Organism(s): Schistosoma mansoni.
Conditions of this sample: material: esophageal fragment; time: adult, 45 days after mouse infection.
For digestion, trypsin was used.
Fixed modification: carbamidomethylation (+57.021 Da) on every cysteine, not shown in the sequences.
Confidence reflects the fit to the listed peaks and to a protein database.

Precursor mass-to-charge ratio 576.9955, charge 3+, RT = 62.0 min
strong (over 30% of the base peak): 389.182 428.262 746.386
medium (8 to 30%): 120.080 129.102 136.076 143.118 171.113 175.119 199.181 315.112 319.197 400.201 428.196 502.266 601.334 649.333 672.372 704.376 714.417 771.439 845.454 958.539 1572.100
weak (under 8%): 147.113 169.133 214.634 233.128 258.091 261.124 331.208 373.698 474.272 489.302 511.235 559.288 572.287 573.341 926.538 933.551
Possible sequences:
- VAPYQIVIVPCGITAK, probability 99%
Calculated mass: 1727.9644 Da
Precursor error: +0.1 ppm
Explained intensity: 73%
Residues the ladder does not order: V1-A2, P3-Q5, G12-I13, T14-A15
Fragment ions:
129.102  y1-H2O
136.076  immonium Y
143.118  a2
147.113  y1
171.113  b2
233.128  internal-PY-CO
258.091  internal-PC
261.124  internal-PY
315.112  internal-PCG
319.197  y3
373.698  y7²⁺
389.182  internal-PYQ
428.196  internal-PCGI
489.302  y5
502.266  internal-PYQI
559.288  b5
601.334  internal-PYQIV
649.333  y6
672.372  b6
714.417  internal-PYQIVI
746.386  y7
771.439  b7
845.454  y8
958.539  y9